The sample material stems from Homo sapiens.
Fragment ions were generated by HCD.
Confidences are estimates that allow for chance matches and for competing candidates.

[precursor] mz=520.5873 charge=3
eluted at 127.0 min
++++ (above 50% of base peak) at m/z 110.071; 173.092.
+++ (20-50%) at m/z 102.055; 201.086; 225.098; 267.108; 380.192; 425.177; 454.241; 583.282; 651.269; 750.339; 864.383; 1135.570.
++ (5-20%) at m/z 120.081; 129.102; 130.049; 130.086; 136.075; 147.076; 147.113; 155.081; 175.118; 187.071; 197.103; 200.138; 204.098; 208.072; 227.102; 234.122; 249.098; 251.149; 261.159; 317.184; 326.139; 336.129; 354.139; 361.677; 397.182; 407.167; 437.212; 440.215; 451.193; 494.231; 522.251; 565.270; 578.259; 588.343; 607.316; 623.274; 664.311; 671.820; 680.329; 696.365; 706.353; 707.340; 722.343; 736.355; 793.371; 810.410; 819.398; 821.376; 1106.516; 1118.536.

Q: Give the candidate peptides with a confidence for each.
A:
- AESHPEVNIEHLGQ: firm, 99%

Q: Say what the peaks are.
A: 110.071 H immonium, 173.092 a2, 225.098 internal-SH, 651.269 b6, 102.055 E immonium, 583.282 y5, 380.192 internal-IEH, 864.383 b8, 201.086 b2, 750.339 b7, 267.108 internal-EH, 425.177 b4, 1135.570 y10, 454.241 y4, 696.365 y6, 147.076 y1, 130.049 y1-NH3, 397.182 a4, 197.103 internal-SH-CO, 810.410 y7, 227.102 internal-PE, 354.139 internal-ESH, 251.149 internal-HL, 249.098 internal-EH-H2O, 336.129 internal-ESH-H2O, 1118.536 y10-NH3, 440.215 internal-PEVN, 204.098 y2, 494.231 internal-NIEH, 326.139 b6++, 722.343 a7, 565.270 y5-H2O, 680.329 y12++, 451.193 internal-ESHP, 1106.516 b10, 623.274 a6, 407.167 b4-H2O, 317.184 y3, 187.071 y2-NH3, 671.820 y12-NH3++, 437.212 y4-NH3, 707.340 b13++